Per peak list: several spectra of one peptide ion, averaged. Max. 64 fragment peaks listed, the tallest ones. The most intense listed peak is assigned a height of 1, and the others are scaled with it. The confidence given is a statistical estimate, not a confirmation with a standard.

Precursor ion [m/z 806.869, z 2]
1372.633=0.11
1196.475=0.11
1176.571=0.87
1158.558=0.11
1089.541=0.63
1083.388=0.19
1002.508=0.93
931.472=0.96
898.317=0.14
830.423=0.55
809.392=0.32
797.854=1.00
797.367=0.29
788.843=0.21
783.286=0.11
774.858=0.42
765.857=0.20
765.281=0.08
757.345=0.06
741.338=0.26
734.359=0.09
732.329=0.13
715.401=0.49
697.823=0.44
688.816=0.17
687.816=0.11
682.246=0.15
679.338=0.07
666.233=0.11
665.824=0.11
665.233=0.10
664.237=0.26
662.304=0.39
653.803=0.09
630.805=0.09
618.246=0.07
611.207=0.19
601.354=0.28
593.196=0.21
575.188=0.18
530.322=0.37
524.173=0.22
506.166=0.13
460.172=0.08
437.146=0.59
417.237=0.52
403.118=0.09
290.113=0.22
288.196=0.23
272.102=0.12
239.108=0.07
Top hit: MSAM[Oxidation]SSATDNAIELR
Estimated confidence: 99%
Alternative assignments: none close
Modifications: oxidation on M4
Chemical formula: C63H109N19O26S2
Monoisotopic mass: 1611.7233 Da
Intensity explained: 84%
Protein match: ATP synthase subunit gamma, chloroplastic (P0C1M0)
Protein positions: 314-328
Organism: Zea mays
Matched peaks:
288.20	y2
417.24	y3
530.32	y4
601.35	y5
715.40	y6
830.42	y7
931.47	y8
1002.51	y9
1089.54	y10
1176.57	y11
662.30	y12^2
697.82	y13^2
741.34	y14^2
290.11	b3
437.15	b4
524.17	b5
611.21	b6
682.25	b7
783.29	b8
898.32	b9
1083.39	b11
1196.48	b12
1158.56	y11-H2O
665.82	y13-CH4SO^2
688.82	y13-H2O^2
732.33	y14-H2O^2
272.10	b3-H2O
506.17	b5-H2O
593.20	b6-H2O
618.25	b7-CH4SO
664.24	b7-H2O
765.28	b8-H2O
774.86	precursor-CH4SO^2
797.85	precursor-H2O^2
665.23	b7-H2O 13C

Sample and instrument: The analysed material came from Zea mays. Precursors were fragmented using CID.